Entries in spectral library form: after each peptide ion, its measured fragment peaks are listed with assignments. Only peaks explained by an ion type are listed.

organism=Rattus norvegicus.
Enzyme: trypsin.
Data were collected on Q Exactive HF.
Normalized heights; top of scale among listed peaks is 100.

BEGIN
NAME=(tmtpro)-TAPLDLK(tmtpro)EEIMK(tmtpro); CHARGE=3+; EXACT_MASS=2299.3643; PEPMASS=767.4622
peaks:
305.215/10 intact tag
326.171/1 PLD internal
378.268/1 a1
406.263/12 b1
449.304/2 a2
451.320/17 y1
459.290/2 b2-H2O
477.300/15 b2
582.361/11 y2
659.438/1 a4
687.437/3 b4
695.445/8 y3
802.463/14 b5
824.488/7 y4
915.548/5 b6
935.521/2 y5-H2O
953.532/9 y5
1347.850/6 b7
1385.835/5 y6
1476.898/6 b8
1498.918/14 y7
1577.934/3 a9
1605.932/21 b9
1613.945/4 y8
1691.028/3 a10
1719.020/8 b10
1824.082/19 y10
1850.060/7 b11
1895.119/7 y11
2300.376/100 p
END
Match probability: 0.99

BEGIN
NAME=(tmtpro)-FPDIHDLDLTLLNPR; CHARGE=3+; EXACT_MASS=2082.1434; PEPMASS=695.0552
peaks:
110.071/87 H immonium
120.081/2 F immonium
175.119/5 y1
213.087/4 PD internal
215.139/1 LT internal
223.155/3 IH-CO internal
251.150/9 IH internal
253.093/17 HD internal
255.145/11 y2-NH3
272.172/10 y2
305.214/3 intact tag
344.145/2 DLD internal
366.177/10 DIH internal
369.188/6 y3-NH3
386.215/5 y3
424.288/5 a1
452.283/34 b1
463.230/2 PDIH internal
481.204/7 DIHD internal
499.299/8 y4
578.256/4 PDIHD internal
612.383/12 y5
664.363/100 b3
713.430/29 y6
749.452/8 a4
777.446/51 b4
826.515/42 y7
886.508/2 a5
914.505/11 b5
924.516/2 y8-NH3
941.541/44 y8
1011.521/2 b6-H2O
1029.532/39 b6
1036.618/1 y9-H2O
1054.625/47 y9
1114.620/2 a7
1142.616/4 b7
1151.636/5 y10-H2O
1169.652/73 y10
1239.631/3 b8-H2O
1257.643/25 b8
1288.699/4 y11-H2O
1306.711/31 y11
1370.729/3 b9
1419.796/6 y12
1453.765/10 b10-H2O
1471.779/2 b10
1534.822/2 y13
1631.874/14 y14
2083.154/3 p
END
Match probability: 0.99

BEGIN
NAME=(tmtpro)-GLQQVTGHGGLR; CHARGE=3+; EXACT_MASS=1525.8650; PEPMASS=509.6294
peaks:
110.071/28 H immonium
112.087/1 R-NH3 immonium
158.092/2 y1-NH3
167.093/3 GH-CO internal
175.119/11 y1
195.088/5 GH internal
200.139/2 QV-CO internal
228.134/1 QV internal
242.150/1 LQ internal
252.109/2 GHG internal
257.124/2 QQ internal
296.135/3 TGH internal
305.215/6 intact tag
340.185/2 y7-H2O++
345.225/3 y3
353.157/2 TGHG internal
362.236/29 b1
385.219/2 y4-NH3
402.246/23 y4
447.325/12 a2
453.749/1 y9-H2O++
475.320/60 b2
518.271/1 y10-NH3++
522.279/3 y5-NH3
539.305/29 y5
575.384/6 a3
579.300/2 y6-NH3
596.327/44 y6
603.379/69 b3
679.363/3 y7-H2O
680.347/5 y7-NH3
697.374/100 y7
703.443/7 a4
714.411/5 b4-NH3
731.438/39 b4
778.432/2 y8-H2O
779.418/2 y8-NH3
796.443/34 y8
802.511/1 a5
813.480/1 b5-NH3
830.505/4 b5
906.492/2 y9-H2O
907.475/11 y9-NH3
924.501/17 y9
931.554/2 b6
988.575/2 b7
1035.534/4 y10-NH3
1052.560/4 y10
1165.641/1 y11
END
Match probability: 0.99

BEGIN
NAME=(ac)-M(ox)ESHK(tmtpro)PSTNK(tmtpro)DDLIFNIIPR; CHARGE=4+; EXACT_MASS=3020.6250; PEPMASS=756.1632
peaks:
110.071/21 H immonium
120.081/9 F immonium
175.119/3 y1
190.053/8 b1
255.097/2 b2-CH4SO
255.145/2 y2-NH3
272.172/6 y2
305.215/18 intact tag
319.096/2 b2
385.256/3 y3
406.128/2 b3
479.189/4 b4-CH4SO
498.340/2 y4
515.192/7 a4
525.176/4 b4-H2O
543.187/7 b4
570.368/4 HK(tmtpro) internal
612.383/4 y5
657.401/3 SHK(tmtpro) internal
759.452/11 y6
786.443/3 ESHK(tmtpro) internal
872.535/5 y7
911.491/14 b5-CH4SO
947.494/6 a5
947.511/4 PSTNK(tmtpro)D internal
975.489/16 b5
985.620/12 y8
1100.647/8 y9
1215.676/4 y10
1647.978/3 y11
1762.020/5 y12
1863.069/6 y13
1950.106/8 y14
1973.023/2 b12-CH4SO
2029.134/9 y15-H2O
2037.023/3 b12
2047.152/100 y15
2086.106/2 b13-CH4SO
2150.105/3 b13
2199.194/2 b14-CH4SO
2479.455/16 y16
2524.298/2 b16
2703.553/3 y18
2832.594/2 y19
END
Match probability: 0.99

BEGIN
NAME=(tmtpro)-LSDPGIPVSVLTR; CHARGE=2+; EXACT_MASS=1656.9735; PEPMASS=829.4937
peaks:
169.133/1 PV-CO internal
175.119/6 y1
197.128/1 PV internal
259.140/1 y2-NH3
266.150/2 PVS-H2O internal
284.160/2 PVS internal
305.214/4 intact tag
365.218/2 PGIP internal
383.229/1 PVSV internal
390.304/4 a1
418.298/8 b1
505.331/2 b2
575.351/1 y5
620.357/24 b3
754.446/2 y7-NH3
771.472/9 y7
774.432/5 b5
820.491/2 p-H2O++
859.520/3 a6
887.515/12 b6
941.578/1 y9
1020.620/2 y10-H2O
1021.606/2 y10-NH3
1038.630/100 y10
1153.659/2 y11
1240.692/6 y12
1657.981/72 p
END
Match probability: 0.99